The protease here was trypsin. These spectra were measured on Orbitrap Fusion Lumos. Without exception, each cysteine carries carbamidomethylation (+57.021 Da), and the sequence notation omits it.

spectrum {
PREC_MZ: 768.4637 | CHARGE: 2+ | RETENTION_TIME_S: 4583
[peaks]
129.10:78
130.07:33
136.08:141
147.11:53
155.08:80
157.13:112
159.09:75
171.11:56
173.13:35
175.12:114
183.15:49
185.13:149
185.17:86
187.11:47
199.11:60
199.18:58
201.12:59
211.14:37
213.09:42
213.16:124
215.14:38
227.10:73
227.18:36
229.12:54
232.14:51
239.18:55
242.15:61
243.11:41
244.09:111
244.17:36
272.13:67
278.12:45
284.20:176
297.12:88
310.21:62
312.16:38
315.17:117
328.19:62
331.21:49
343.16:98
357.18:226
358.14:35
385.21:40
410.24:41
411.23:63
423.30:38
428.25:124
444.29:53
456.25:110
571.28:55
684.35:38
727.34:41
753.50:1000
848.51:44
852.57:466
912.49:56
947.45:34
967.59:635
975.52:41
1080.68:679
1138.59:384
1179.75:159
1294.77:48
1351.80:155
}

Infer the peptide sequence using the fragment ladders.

Precursor: m/z 768.4637; charge: 2+; neutral mass: 1534.913 Da.

y series (read from the C-terminus; start 19.018, water plus a proton):
y1 175.12: +156.10 = R
y2 232.14: +57.02 = G
y3 331.21: +99.07 = V
y4 444.29: +113.08 = L/I
y? 753.50: +309.21 = an open gap
y? 852.57: +99.07 = V
y? 967.59: +115.02 = D
y? 1080.68: +113.09 = L/I
y? 1179.75: +99.07 = V
y? 1294.77: +115.02 = D
y? 1351.80: +57.03 = G
Step from the final y ion to the whole peptide (MH+): 184.12 = possibly A + L/I (order not shown)

Here is the b series, read from the N-terminus and starting from a proton (1.007):
b2 185.13: +184.12 = possibly A + L/I (order not shown)
b3 242.15: +57.02 = G
b4 357.18: +115.03 = D
b5 456.25: +99.07 = V
b7 684.35: +228.10 = possibly D + L/I, or E + V, or M + P, or N + N (order not shown)

What the steps support is <gap 184.12>GDVLDV<gap 309.21>LVGR; they leave the rest open. Any L could be I.

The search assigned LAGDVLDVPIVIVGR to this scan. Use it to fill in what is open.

Gap 184.12 -> LA (184.121)
Gap 309.21 -> PIV (309.205)
The whole peptide comes to 1534.908 Da, against 1534.913 measured.

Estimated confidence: 99%
Marked peaks: y1 +R at 175.12, y2 +G at 232.14, y3 +V at 331.21, y4 +I at 444.29, y7 +PIV at 753.50, y8 +V at 852.57, y9 +D at 967.59, y10 +L at 1080.68, y11 +V at 1179.75, y12 +D at 1294.77, y13 +G at 1351.80, b2 +LA at 185.13, b3 +G at 242.15, b4 +D at 357.18, b5 +V at 456.25, b7 +LD at 684.35, a2 at 157.13, a5 at 428.25, internal PI-CO at 183.15, internal VL-CO at 185.17, internal LD-CO at 201.12, internal PI at 211.14, internal VL at 213.16, internal LD at 229.12, internal AGD at 244.09, internal GDV at 272.13, internal VPI at 310.21, internal DVP at 312.16, internal DVL at 328.19, internal AGDV at 343.16, internal GDVL at 385.21